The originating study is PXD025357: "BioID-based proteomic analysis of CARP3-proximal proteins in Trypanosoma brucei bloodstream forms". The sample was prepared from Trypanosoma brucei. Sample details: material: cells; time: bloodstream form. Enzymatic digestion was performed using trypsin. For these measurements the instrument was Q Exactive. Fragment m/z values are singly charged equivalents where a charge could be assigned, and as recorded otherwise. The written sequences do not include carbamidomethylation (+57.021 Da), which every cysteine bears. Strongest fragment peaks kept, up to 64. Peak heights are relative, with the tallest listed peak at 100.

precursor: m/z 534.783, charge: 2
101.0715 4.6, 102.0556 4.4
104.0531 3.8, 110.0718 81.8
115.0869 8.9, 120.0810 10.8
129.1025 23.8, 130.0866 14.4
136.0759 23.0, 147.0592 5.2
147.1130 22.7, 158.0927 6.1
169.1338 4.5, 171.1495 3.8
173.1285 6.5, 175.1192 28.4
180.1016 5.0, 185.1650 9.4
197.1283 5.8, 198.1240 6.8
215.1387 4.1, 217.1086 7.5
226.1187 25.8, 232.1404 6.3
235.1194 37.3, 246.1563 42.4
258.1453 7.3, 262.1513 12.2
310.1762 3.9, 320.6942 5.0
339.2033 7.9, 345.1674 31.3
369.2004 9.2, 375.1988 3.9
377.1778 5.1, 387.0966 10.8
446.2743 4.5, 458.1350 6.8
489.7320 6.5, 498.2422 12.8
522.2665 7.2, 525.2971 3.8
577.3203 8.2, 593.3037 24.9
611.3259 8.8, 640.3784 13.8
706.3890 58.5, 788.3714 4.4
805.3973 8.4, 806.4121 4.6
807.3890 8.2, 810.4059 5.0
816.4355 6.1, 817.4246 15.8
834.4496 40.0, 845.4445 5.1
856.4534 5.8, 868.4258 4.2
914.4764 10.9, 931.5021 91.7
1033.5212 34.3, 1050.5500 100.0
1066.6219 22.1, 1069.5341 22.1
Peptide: HPQLAFEAR (prob. 0.99)
PTMs: none
Cleavages seen: 8 of 8
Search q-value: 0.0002
Protein's organism: Trypanosoma brucei
Observed mass: 1067.551 Da
Order not fixed by the main ion series: none
What each peak is: 101.0715 -> immonium Q | 102.0556 -> immonium E | 110.0718 -> immonium H | 120.0810 -> immonium F | 158.0927 -> y1-NH3 | 175.1192 -> y1 | 198.1240 -> int. PQ-CO | 217.1086 -> b2-H2O | 226.1187 -> int. PQ | 235.1194 -> b2 | 246.1563 -> y2 | 339.2033 -> int. PQL | 345.1674 -> b3-H2O | 375.1988 -> y3 | 522.2665 -> y4 | 593.3037 -> y5 | 706.3890 -> y6 | 805.3973 -> b7-H2O | 816.4355 -> y7-H2O | 817.4246 -> y7-NH3 | 834.4496 -> y7 | 914.4764 -> y8-NH3 | 931.5021 -> y8